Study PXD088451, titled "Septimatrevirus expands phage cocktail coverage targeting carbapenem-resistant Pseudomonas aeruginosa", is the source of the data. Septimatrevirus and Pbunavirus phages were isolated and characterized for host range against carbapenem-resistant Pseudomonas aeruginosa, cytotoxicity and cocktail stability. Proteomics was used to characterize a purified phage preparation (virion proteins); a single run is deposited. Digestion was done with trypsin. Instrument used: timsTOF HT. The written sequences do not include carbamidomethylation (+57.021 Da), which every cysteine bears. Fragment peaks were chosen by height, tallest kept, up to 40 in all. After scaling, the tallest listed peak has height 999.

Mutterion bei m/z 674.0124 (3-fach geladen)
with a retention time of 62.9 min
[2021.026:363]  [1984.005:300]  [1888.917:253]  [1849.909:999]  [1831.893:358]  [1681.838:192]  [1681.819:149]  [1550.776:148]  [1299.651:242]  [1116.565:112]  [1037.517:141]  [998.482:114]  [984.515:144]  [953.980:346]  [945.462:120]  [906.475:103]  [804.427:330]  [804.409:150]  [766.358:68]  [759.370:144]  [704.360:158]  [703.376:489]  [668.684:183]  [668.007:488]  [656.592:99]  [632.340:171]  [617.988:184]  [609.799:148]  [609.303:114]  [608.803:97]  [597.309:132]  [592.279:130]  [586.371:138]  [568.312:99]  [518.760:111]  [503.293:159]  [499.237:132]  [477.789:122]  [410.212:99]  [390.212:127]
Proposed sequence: IGPAMGKVTEMTTAELQSR
Certainty: 0.99
Modifications: none
Elemental formula: C84H146N24O29S2
Theoretical neutral mass: 2019.0129 Da
Mass error: +1.2 ppm
Share of listed intensity explained: 63%
Bond coverage: 10 of 18
Source protein: Internal (Core) protein (A0A6M4B765)
Observed mass: 2019.015 Da
Residues whose order the peaks leave open: P3-A4, G6-E10, M11-T12, Q17-R19
Identified fragments: 390.212 y3+, 503.293 y4+, 518.760 y9++, 608.803 b12++, 609.303 b12++ isotope, 609.799 b12++ 2nd isotope, 632.340 y5+, 668.007 parent-H2O+++, 703.376 y6+, 759.370 b15++, 804.427 y7+, 945.462 y18-NH3++, 953.980 y18++, 984.515 b10+, 1299.651 b13-H2O+, 1550.776 y14+, 1681.819 y15+, 1831.893 y17-H2O+, 1849.909 y17+, 1888.917 y18-H2O+